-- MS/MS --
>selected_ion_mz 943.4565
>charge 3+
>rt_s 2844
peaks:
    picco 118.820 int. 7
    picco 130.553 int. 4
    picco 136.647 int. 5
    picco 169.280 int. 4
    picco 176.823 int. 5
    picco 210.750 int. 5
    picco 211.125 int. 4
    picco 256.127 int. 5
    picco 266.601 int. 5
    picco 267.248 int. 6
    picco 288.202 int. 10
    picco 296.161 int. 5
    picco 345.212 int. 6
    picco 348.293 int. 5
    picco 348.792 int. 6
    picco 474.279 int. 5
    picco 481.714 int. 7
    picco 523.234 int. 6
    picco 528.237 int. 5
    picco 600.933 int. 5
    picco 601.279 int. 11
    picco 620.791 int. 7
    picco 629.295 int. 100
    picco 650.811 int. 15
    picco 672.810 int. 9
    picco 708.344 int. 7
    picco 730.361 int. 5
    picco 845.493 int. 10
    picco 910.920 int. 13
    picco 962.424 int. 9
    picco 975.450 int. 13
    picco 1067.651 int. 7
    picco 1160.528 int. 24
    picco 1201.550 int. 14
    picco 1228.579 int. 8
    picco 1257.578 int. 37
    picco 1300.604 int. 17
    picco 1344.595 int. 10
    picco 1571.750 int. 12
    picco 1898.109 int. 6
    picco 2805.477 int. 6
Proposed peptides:
1. VSSVSEEKEPEVIASPPTPAEHHDEK | 90%
PTMs: none
Formula: C121H190N32O46
Calculated monoisotopic mass: 2827.3512 Da
Precursor error: -1.2 ppm
Matched intensity: 71%
From protein: Uncharacterized protein (MARPO_0081s0068, A0A2R6WKH0)
Species: Marchantia polymorpha
Neutral mass: 2827.348 Da
Order not fixed by the main ion series: V1-V4, S5-E9, P10-E11, P17-T18, P19-H22, H23-K26
Identified fragments:
  528.237 y4
  962.424 y8
  481.714 y8²⁺
  1160.528 y10
  1257.578 y11
  629.295 y11²⁺
  1344.595 y12
  672.810 y12²⁺
  708.344 y13²⁺
  1228.579 y22²⁺
  975.450 b9
  1201.550 b11
  601.279 b11²⁺
  1300.604 b12
  650.811 b12²⁺
  1571.750 b15
  523.234 y9-H2O²⁺
  620.791 y11-NH3²⁺
  256.127 b3-H2O
  296.161 internal-PPT

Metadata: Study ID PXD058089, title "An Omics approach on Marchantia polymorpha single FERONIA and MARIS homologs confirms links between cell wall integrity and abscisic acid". In terms of species, the sample is from Marchantia polymorpha. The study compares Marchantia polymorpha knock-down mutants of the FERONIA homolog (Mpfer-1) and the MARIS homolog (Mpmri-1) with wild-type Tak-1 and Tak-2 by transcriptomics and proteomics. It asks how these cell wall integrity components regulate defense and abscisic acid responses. Sample conditions: run type: fraction series; material: thallus with rhizoids; pooled conditions: Tak-1, Tak-2, Mpfer-1, Mpmri-1; extract: strong cation exchange fractionation; fraction: SCX fraction 7. Cleavage enzyme: trypsin. The fragmentation method was HCD, and the measurements were made on Q Exactive Plus.